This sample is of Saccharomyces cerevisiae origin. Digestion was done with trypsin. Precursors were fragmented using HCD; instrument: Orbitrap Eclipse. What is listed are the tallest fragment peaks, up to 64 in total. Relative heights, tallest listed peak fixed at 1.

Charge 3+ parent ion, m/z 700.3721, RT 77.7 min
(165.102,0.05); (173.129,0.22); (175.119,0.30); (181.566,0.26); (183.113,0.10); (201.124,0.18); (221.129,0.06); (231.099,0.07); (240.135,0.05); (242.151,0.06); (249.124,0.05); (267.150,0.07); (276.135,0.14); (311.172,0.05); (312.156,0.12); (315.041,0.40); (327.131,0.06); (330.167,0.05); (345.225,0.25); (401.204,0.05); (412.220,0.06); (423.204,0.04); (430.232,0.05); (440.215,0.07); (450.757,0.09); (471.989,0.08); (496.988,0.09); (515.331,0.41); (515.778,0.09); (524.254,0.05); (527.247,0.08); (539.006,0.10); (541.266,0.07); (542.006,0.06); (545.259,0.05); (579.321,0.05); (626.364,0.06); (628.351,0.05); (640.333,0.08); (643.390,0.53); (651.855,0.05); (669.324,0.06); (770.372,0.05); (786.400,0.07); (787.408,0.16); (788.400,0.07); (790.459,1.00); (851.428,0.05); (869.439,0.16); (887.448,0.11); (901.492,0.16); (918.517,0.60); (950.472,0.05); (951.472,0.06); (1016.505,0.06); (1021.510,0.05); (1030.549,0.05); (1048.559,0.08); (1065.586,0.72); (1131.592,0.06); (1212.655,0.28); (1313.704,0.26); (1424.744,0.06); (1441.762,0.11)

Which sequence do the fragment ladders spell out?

The precursor m/z of 700.3721 at charge 3+ translates to a neutral mass of 2098.094 Da.

y-ion series, C-terminus onward, starting at 19.018 (water plus a proton):
y1 175.119: +156.101 = R
y(n) 345.225: +170.106 = possibly A + V, or G + L/I
y(n) 515.331: +170.106 = possibly A + V, or G + L/I
y(n) 643.390: +128.059 = Q
y(n) 790.459: +147.069 = F
y(n) 918.517: +128.058 = Q
y(n) 1065.586: +147.069 = F
y(n) 1212.655: +147.069 = F
y(n) 1313.704: +101.049 = T
y(n) 1441.762: +128.058 = Q
How far from the last y ion to MH+? 657.34 = a gap, not read here

b series, read from the N-terminus, beginning at a proton (1.007):
b2 201.124: +200.117 = possibly L/I + S, or T + V
b3 330.167: +129.043 = E
b4 401.204: +71.037 = A
b6 545.259: +144.055 = possibly G + S
b8 786.400: +241.141 = possibly L/I + Q
b9 887.448: +101.048 = T

From b 545.259, y 1441.762 and the neutral mass: 113.09 = L/I

Combined: [200.117]EA[144.055]LQTFFQFQ[170.106][170.106]R. These steps give only the mass of each gap. Mass does not tell L from I, so L stands for either.

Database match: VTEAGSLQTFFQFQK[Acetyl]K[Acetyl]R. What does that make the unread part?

200.117 = VT (calculated 200.116)
144.055 = GS (calculated 144.053)
170.106 = K[Acetyl] (calculated 170.106)
170.106 = K[Acetyl] (calculated 170.106)
The peptide's calculated mass is 2098.085 Da.

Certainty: 0.90
Marked peaks: 175.119 (y1); 345.225 (y2); 515.331 (y3); 643.390 (y4); 790.459 (y5); 918.517 (y6); 1065.586 (y7); 1212.655 (y8); 1313.704 (y9); 1441.762 (y10); 201.124 (b2); 330.167 (b3); 401.204 (b4); 545.259 (b6); 786.400 (b8); 887.448 (b9); 626.364 (y4-NH3); 901.492 (y6-NH3); 1048.559 (y7-NH3); 1424.744 (y10-NH3); 183.113 (b2-H2O); 312.156 (b3-H2O); 440.215 (b5-H2O); 527.247 (b6-H2O); 640.333 (b7-H2O); 869.439 (b9-H2O); 1016.505 (b10-H2O); 173.129 (a2); 221.129 (int. TF-CO); 231.099 (int. TE); 242.151 (int. LQ); 249.124 (int. TF); 276.135 (int. FQ); 423.204 (int. FFQ); 430.232 (int. SLQT); 524.254 (int. QTFF)